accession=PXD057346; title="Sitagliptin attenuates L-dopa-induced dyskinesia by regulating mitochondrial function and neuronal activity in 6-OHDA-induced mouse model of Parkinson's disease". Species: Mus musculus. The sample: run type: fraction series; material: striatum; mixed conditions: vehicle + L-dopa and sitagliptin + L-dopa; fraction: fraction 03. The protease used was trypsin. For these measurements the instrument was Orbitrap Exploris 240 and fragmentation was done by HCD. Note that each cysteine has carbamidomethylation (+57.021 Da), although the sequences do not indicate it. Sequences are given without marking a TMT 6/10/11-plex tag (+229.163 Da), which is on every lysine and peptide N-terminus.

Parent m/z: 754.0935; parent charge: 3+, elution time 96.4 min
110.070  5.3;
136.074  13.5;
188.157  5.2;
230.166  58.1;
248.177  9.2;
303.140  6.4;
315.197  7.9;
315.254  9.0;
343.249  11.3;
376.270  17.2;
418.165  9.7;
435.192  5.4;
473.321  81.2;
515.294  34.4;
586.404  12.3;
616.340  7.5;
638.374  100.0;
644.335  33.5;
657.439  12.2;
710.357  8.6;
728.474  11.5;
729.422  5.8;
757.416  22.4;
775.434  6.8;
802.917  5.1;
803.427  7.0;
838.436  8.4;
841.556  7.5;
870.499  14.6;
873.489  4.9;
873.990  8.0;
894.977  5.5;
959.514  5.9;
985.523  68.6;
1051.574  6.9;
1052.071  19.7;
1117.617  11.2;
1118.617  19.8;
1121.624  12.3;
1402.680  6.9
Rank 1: LGDEILDYRDLAALPK (confident)
Modified residues: only the fixed ones | Formula: C97[13C]8H172N22[15N]2O30 | Calculated monoisotopic mass: 2259.2880 Da | Intensity explained: 79% | Bonds covered: 12 of 15 | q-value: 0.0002 | Neutral mass: 2259.259 Da
Marked peaks: {"y1": 376.270, "y2": 473.321, "y3": 586.404, "y4": 657.439, "y5": 728.474, "y6": 841.556, "y9(2+)": 638.374, "y13(2+)": 873.489, "y15(2+)": 959.514, "b1": 343.249, "b3": 515.294, "b4": 644.335, "b5": 757.416, "b6": 870.499, "b7": 985.523, "b10(2+)": 710.357, "b10-NH3": 1402.680, "a1": 315.254, "a4": 616.340, "a5": 729.422, "int(DYR)": 435.192, "Imm-Y": 136.074, "whole tag": 230.166, "y13(2+) 13C": 873.990}